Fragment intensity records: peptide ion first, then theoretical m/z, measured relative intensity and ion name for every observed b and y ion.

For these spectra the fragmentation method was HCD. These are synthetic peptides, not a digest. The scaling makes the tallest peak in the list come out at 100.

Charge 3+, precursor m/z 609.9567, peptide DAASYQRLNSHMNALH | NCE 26
156.08 100 y1, 187.07 64 b2, 258.11 21 b3, 269.16 7 y2, 345.14 7 b4,
361.67 7 y6^2, 405.19 7 y7^2, 454.24 7 y4, 585.28 14 y5, 596.80 7 y10^2,
622.29 11 b11^2, 660.83 14 y11^2, 687.81 11 b12^2, 722.34 4 y6, 742.36 32 y12^2,
744.84 14 b13^2, 780.35 50 b14^2, 785.88 71 y13^2, 809.37 4 y7, 821.40 71 y14^2,
836.90 32 b15^2, 1106.52 7 b10

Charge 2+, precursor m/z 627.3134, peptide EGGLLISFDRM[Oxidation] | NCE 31
166.05 1 y1, 187.07 3 b2, 244.09 26 b3, 322.15 7 y2, 357.18 28 b4,
437.18 6 y3, 470.26 20 b5, 583.34 2 b6, 584.25 16 y4, 671.28 100 y5,
784.37 77 y6, 897.45 38 y7, 1010.53 3 y8, 1067.56 2 y9, 1088.57 1 b10

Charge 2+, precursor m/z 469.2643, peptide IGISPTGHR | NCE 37
171.11 29 b2, 175.12 33 y1, 235.63 3 y4^2, 284.15 35 y5^2, 284.20 4 b3,
312.18 4 y2, 327.67 15 y6^2, 369.20 15 y3, 371.23 3 b4, 412.72 1 y8^2,
470.25 26 y4, 567.30 99 y5, 654.33 100 y6, 767.42 15 y7, 824.44 69 y8

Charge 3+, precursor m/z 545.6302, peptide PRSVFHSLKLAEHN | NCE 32
133.06 49 y1, 270.12 31 y2, 362.70 54 b6^2, 406.21 100 b7^2, 440.26 15 b4,
456.25 18 y8^2, 462.76 11 b8^2, 470.20 20 y4, 526.80 22 b9^2, 583.28 33 y5,
587.33 62 b5, 618.86 15 b11^2, 683.39 27 b12^2, 711.38 28 y6, 724.39 18 b6,
751.91 25 b13^2, 824.46 15 y7, 911.49 9 y8, 924.51 11 b8

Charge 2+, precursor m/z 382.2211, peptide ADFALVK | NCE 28
147.11 33 y1, 187.07 56 b2, 246.18 46 y2, 289.19 11 y5^2, 334.14 36 b3,
359.27 33 y3, 405.18 5 b4, 430.30 51 y4, 518.26 2 b5, 577.37 100 y5,
692.40 50 y6

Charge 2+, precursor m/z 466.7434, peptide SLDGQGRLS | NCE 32
201.12 21 b2, 316.15 5 b3, 375.24 1 y3, 432.26 20 y4, 560.32 8 y5,
617.34 60 y6, 714.35 11 b7, 732.36 100 y7, 845.45 1 y8

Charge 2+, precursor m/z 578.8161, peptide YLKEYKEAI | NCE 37
132.10 88 y1, 203.14 53 y2, 277.15 34 b2, 332.18 6 y3, 405.25 9 b3,
440.74 47 y7^2, 460.28 66 y4, 477.75 9 b7^2, 497.28 12 y8^2, 513.27 11 b8^2,
534.29 65 b4, 623.34 43 y5, 697.36 21 b5, 752.38 41 y6, 825.45 5 b6,
880.48 100 y7, 954.49 5 b7, 993.56 7 y8, 1025.53 6 b8

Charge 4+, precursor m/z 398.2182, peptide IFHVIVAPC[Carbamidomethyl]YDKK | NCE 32
138.11 3 y2^2, 147.11 23 y1, 199.61 1 b3^2, 249.15 1 b4^2, 270.80 1 y6^3,
275.21 63 y2, 277.15 2 y4^2, 357.17 3 y5^2, 390.23 19 y3, 398.22 95 b3,
405.69 95 y6^2, 441.21 15 y7^2, 443.90 3 y11^3, 490.75 1 y8^2, 492.93 1 y12^3,
497.29 100 b4, 553.30 42 y4, 596.82 1 y10^2, 610.37 17 b5, 709.44 10 b6,
713.33 56 y5, 780.48 6 b7, 810.38 95 y6, 881.42 19 y7, 980.49 10 y8,
1093.57 1 y9

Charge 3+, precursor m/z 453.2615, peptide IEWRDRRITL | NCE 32
132.10 50 y1, 233.15 22 y2, 243.13 28 b2, 329.72 100 y5^2, 387.24 11 y6^2,
502.33 6 y4, 506.78 11 b7^2, 613.84 61 b9^2, 622.85 33 y9^2, 700.34 56 b5

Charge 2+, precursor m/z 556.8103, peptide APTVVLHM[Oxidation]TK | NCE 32
147.11 9 y1, 169.10 45 b2, 248.16 8 y2, 270.14 37 b3, 323.17 1 y5^2,
369.21 22 b4, 372.71 11 y6^2, 395.20 31 y3, 422.24 6 y7^2, 472.77 17 y8^2,
521.29 100 y9^2, 532.25 56 y4, 645.34 66 y5, 718.42 5 b7, 744.41 92 y6,
843.48 47 y7, 865.46 2 b8, 944.52 74 y8, 1041.58 5 y9

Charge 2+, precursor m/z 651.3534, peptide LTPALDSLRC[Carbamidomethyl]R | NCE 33
175.12 9 y1, 215.14 7 b2, 335.15 3 y2, 346.19 32 y5^2, 383.23 2 b4,
403.70 2 y6^2, 460.24 2 y7^2, 495.76 1 y8^2, 544.29 100 y9^2, 594.81 13 y10^2,
604.33 1 y4, 611.34 1 b6, 691.37 8 y5, 806.39 3 y6, 919.48 2 y7,
967.56 1 b9, 990.51 2 y8, 1087.57 6 y9, 1127.59 2 b10

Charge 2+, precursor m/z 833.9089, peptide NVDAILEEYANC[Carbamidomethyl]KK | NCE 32
147.11 6 y1, 214.12 72 b2, 275.21 7 y2, 329.15 64 b3, 400.18 100 b4,
435.24 17 y3, 513.27 25 b5, 521.24 2 y8^2, 549.28 23 y4, 577.78 8 y9^2,
620.32 24 y5, 626.35 5 b6, 634.32 4 y10^2, 669.84 7 y11^2, 727.35 13 y12^2,
755.39 2 b7, 776.89 3 y13^2, 783.38 30 y6, 884.44 2 b8, 912.42 33 y7,
1041.47 55 y8, 1118.54 2 b10, 1154.55 92 y9, 1267.64 26 y10, 1338.67 14 y11,
1453.70 30 y12

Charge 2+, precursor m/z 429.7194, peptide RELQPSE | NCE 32
148.06 13 y1, 235.09 11 y2, 264.15 5 b4^2, 286.15 8 b2, 332.15 21 y3,
399.24 30 b3, 527.29 100 b4, 711.38 6 b6